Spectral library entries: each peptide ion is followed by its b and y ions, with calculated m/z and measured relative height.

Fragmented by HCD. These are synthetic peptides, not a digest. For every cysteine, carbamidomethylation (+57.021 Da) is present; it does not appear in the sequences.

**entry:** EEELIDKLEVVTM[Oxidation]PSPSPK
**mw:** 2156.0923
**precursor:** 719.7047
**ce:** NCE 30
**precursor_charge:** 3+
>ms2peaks
147.113;12 <y1>
244.166;17 <y2>
259.092;6 <b2>
380.189;5 <y7^2>
388.135;5 <b3>
428.250;22 <y4>
430.713;8 <y8^2>
501.219;5 <b4>
550.280;6 <b9^2>
594.302;6 <y11^2>
612.335;100 <y6>
759.371;36 <y7>
857.425;16 <b7>
860.418;42 <y8>
959.487;23 <y9>
970.509;8 <b8>
1058.555;12 <y10>
1099.552;31 <b9>
1198.620;20 <b10>
$$$$

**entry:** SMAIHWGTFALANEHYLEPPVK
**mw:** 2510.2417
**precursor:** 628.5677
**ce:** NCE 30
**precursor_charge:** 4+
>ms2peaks
147.113;26 <y1>
219.080;35 <b2>
290.117;3 <b3>
343.234;7 <y3>
440.287;100 <y4>
442.708;3 <b8^2>
491.771;14 <y8^2>
540.260;10 <b5>
569.329;5 <y5>
613.314;19 <y10^2>
648.833;47 <y11^2>
682.413;11 <y6>
703.690;64 <y18^3>
705.375;50 <y12^2>
726.339;9 <b6>
740.893;44 <y13^2>
741.385;34 <y19^3>
765.064;65 <y20^3>
808.744;4 <y21^3>
814.428;22 <y14^2>
845.477;20 <y7>
864.951;9 <y15^2>
884.408;29 <b8>
893.462;33 <y16^2>
982.536;22 <y8>
986.502;34 <y17^2>
1102.514;5 <b10>
1225.621;4 <y10>
1296.658;4 <y11>
$$$$

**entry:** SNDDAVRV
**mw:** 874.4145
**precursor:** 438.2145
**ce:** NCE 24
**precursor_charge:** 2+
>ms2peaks
118.086;4 <y1>
202.082;42 <b2>
274.187;32 <y2>
317.109;12 <b3>
337.677;1 <y6^2>
373.256;33 <y3>
379.675;3 <b7^2>
394.698;6 <y7^2>
432.136;5 <b4>
444.293;44 <y4>
503.173;2 <b5>
559.320;37 <y5>
674.347;100 <y6>
758.343;3 <b7>
788.390;6 <y7>
$$$$

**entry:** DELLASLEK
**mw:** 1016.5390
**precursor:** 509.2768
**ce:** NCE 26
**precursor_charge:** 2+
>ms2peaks
147.113;4 <y1>
245.077;100 <b2>
276.155;5 <y2>
330.700;1 <y6^2>
358.161;39 <b3>
387.242;6 <y7^2>
389.239;3 <y3>
471.245;5 <b4>
476.271;19 <y4>
542.282;2 <b5>
547.309;69 <y5>
660.393;85 <y6>
773.477;72 <y7>
$$$$

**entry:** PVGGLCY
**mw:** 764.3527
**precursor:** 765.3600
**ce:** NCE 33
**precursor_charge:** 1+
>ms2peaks
197.128;29 <b2>
254.150;26 <b3>
311.171;86 <b4>
342.112;100 <y2>
424.255;41 <b5>
455.196;7 <y3>
569.239;7 <y5>
584.286;22 <b6>
668.307;4 <y6>
$$$$

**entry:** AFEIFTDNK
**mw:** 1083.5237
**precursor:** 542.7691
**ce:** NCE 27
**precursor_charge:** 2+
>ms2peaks
147.113;2 <y1>
219.113;78 <b2>
261.156;16 <y2>
312.653;7 <y5^2>
348.155;52 <b3>
376.183;10 <y3>
433.716;2 <y7^2>
461.239;8 <b4>
477.230;29 <y4>
507.251;7 <y8^2>
608.308;2 <b5>
624.299;78 <y5>
737.383;66 <y6>
866.425;100 <y7>
1013.494;4 <y8>
$$$$